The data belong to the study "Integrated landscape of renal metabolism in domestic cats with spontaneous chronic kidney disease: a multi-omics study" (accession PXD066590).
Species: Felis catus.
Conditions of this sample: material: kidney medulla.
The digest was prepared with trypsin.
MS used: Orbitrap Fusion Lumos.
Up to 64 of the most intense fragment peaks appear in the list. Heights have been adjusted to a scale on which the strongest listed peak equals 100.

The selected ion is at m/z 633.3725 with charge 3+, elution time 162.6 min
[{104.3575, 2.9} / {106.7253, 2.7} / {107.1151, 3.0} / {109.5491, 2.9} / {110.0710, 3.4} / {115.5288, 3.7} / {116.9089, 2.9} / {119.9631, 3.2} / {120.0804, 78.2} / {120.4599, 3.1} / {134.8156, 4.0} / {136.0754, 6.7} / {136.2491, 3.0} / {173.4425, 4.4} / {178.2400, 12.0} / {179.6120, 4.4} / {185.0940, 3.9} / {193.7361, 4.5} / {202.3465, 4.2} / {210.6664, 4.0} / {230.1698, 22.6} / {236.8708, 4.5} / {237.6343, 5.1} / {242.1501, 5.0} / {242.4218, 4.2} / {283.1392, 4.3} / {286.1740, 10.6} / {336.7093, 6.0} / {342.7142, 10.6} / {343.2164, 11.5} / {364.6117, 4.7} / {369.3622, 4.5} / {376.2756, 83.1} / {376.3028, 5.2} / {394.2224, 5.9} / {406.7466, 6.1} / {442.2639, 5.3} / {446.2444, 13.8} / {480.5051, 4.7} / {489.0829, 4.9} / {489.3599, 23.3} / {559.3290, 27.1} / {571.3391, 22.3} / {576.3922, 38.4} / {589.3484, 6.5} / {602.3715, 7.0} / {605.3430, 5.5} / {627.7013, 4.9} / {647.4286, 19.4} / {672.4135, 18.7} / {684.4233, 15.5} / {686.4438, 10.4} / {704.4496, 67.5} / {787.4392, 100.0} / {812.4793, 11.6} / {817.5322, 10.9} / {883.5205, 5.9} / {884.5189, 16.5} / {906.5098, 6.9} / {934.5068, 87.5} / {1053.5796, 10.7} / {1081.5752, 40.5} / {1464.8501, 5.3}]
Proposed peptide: (+229.16)-SEIIDFFLGASLK(+229.16) (99%)
Chemical formula: C84[13C]8H146N16[15N]2O24 | Precursor mass error: -0.5 ppm | Intensity explained: 72% | Bond coverage: 11 of 12 | Measured neutral mass: 1897.096 Da | Order taken from the database: S1-E2
Explained peaks:
120.0804	Imm-F
230.1698	whole tag
242.1501	LGA internal
376.2756	y1
446.2444	b2
489.3599	y2
559.3290	b3
576.3922	y3
605.3430	y9-17^2
627.7013	prec-17^3
647.4286	y4
672.4135	b4
686.4438	y5-18
704.4496	y5
787.4392	b5
817.5322	y6
906.5098	a6
934.5068	b6
1053.5796	a7
1081.5752	b7